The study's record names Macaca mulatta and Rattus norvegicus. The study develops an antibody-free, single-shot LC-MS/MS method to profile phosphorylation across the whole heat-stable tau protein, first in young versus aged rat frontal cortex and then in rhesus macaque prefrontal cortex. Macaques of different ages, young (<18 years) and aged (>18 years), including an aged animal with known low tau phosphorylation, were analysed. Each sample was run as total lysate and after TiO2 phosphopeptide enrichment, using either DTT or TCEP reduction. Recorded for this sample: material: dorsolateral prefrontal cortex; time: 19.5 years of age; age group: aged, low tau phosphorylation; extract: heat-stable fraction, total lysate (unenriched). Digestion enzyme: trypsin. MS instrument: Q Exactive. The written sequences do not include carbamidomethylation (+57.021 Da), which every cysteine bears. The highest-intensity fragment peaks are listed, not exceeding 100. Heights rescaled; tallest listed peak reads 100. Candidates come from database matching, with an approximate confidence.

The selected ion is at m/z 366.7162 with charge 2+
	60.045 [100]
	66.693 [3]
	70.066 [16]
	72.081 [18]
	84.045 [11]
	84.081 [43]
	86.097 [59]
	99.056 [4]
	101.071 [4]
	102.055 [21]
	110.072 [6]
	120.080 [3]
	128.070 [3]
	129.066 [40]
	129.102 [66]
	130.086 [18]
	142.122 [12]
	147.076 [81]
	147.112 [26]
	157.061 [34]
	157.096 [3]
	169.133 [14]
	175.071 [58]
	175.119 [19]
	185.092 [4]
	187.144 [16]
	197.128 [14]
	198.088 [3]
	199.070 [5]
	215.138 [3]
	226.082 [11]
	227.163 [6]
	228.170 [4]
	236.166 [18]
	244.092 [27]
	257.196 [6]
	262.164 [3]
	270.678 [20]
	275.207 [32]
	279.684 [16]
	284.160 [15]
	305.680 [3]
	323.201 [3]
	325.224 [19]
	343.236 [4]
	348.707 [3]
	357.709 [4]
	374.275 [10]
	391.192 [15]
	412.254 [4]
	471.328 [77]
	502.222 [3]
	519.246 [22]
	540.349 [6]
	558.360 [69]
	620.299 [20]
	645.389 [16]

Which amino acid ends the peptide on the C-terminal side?
K, lysine.

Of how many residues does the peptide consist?
The peptide is 7 residues long.

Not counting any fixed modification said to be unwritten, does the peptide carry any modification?
The answer is no.

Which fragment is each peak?
* 147.112 = y1+
* 275.207 = y2+
* 374.275 = y3+
* 471.328 = y4+
* 236.166 = y4++
* 558.360 = y5+
* 279.684 = y5++
* 645.389 = y6+
* 323.201 = y6++
* 175.071 = b2+
* 129.102 = y1-H2O+
* 130.086 = y1-NH3+
* 257.196 = y2-H2O+
* 540.349 = y5-H2O+
* 270.678 = y5-H2O++
* 157.061 = b2-H2O+
* 244.092 = b3-H2O+
* 60.045 = a1+
* 147.076 = a2+
* 357.709 = precursor-H2O++
* 157.096 = internal-SP-CO
* 169.133 = internal-PV-CO
* 185.092 = internal-SP
* 197.128 = internal-PV
* 228.170 = internal-VK
* 284.160 = internal-SPV
* 325.224 = internal-PVK
* 412.254 = internal-SPVK
* 70.066 = imm. P
* 72.081 = imm. V
* 84.081 = imm. K-NH3

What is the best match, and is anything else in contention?
SSSPVKK (prob. 0.99)

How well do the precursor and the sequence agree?
Referenced to the computed m/z of 366.7162, the error is +0.1 ppm.